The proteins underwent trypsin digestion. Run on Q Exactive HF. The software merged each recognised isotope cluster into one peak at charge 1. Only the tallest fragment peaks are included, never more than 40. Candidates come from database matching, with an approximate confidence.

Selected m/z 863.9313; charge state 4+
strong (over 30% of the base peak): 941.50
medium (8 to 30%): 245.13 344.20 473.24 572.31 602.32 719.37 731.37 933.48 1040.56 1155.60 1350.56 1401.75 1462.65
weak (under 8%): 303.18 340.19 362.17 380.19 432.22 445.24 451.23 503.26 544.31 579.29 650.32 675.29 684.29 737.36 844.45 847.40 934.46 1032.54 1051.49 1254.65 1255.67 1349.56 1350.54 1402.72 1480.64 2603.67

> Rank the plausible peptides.
ELHAQASQGEDNSIPFVEVFVDVPLEVAEQR 99%

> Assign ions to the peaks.
int PF at 245.13, y2 at 303.18, int PLE at 340.19, int PFV at 344.20, int FVD at 362.17, b3 at 380.19, y3 at 432.22, int SIPF at 445.24, b4 at 451.23, int PFVE at 473.24, y4 at 503.26, int PFVEV at 572.31, b5 at 579.29, y5 at 602.32, b6 at 650.32, b13-H2O++ at 675.29, b13++ at 684.29, y6 at 731.37, b7 at 737.36, y7 at 844.45, b8-H2O at 847.40, y8 at 941.50, y9 at 1040.56, b10 at 1051.49, y10 at 1155.60, y11 at 1254.65, b13-H2O at 1349.56, b13-NH3 at 1350.56, y12 at 1401.75, b14-H2O at 1462.65, b14 at 1480.64

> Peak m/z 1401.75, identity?
mz=1401.75; ion=y12; description=the last 12 residues (FVDVPLEVAEQR), charge 1+

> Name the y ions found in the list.
y2, y3, y4, y5, y6, y7, y8, y9, y10, y11 and y12.